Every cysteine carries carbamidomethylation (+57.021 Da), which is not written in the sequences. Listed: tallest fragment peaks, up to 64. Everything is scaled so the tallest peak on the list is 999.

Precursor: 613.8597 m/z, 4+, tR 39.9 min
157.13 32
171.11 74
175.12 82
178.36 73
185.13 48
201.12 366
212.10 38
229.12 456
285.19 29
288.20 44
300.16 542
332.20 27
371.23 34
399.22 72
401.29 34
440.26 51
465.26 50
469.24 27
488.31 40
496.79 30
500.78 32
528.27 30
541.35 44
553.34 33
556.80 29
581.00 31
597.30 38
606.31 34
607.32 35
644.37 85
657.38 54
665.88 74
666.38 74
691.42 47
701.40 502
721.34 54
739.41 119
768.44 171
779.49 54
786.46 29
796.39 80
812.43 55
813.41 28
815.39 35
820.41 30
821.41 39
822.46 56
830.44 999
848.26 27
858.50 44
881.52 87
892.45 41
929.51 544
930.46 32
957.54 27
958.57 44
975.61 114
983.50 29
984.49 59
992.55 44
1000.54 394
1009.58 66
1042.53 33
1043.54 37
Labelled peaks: y7+ 768.44, y14++ 739.41, b9+ 975.61, y8+ 881.52, b13++ 13C 666.38, b13++ 665.88, y9+ 1009.58, b7+ 779.49, y4+ 440.26, y9-NH3+ 992.55, b9++ 488.31, y5+ 553.34, y9-NH3++ 496.79, b2+ 285.19, b15++ 786.46
Peptide: [+43.0058]-LKAGRPIPVPNSGIQISQLGHVK (0.20) or LK[+43.0058]AGRPIPVPNSGIQISQLGHVK (0.15) or another sequence or form (0.65)
Too few site-determining ions to place the modification firmly.

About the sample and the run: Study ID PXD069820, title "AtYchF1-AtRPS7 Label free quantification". organism=Arabidopsis thaliana. Sample conditions: material: whole seedlings; time: 11 days old. Protease for the digest: trypsin. Instrument used: Orbitrap Fusion Lumos. Fragmentation used: HCD.